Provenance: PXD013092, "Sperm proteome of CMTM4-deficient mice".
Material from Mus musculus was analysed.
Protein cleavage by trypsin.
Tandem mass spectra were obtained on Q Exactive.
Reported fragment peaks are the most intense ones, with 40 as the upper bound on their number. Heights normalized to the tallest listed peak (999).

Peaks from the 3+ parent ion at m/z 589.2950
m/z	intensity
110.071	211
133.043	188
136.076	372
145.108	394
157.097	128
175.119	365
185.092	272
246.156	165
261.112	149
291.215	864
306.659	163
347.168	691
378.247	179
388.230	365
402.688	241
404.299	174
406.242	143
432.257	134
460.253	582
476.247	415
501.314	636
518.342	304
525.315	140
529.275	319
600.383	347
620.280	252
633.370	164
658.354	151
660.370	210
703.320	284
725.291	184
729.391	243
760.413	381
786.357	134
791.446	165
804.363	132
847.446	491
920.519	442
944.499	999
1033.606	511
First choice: (itraq4)-SDIC(cam)TTPSC(cam)VIAAAR
Reliability: confident
Modified residues: an iTRAQ 4-plex tag on the N-terminus, carbamidomethylation on C4 and carbamidomethylation on C9
Formula: C69[13C]3H124N21[15N]O25S2
Precursor mass error: +0.6 ppm
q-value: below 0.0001
From protein: Membrane metallo-endopeptidase-like 1 (Mmel1, Q9JLI3)
Precursor neutral mass: 1764.863 Da
Order taken from the database: S1-D2
Matched peaks: {"immonium C(cam)": 133.043, "whole tag": 145.108, "int(PS-28)": 157.097, "y1": 175.119, "int(PS)": 185.092, "y2": 246.156, "b2": 347.168, "y4": 388.230, "a3": 432.257, "b3": 460.253, "y5": 501.314, "y6": 600.383, "b4": 620.280, "b5-18": 703.320, "y7": 760.413, "b6-18": 804.363, "y8": 847.446, "y9": 944.499}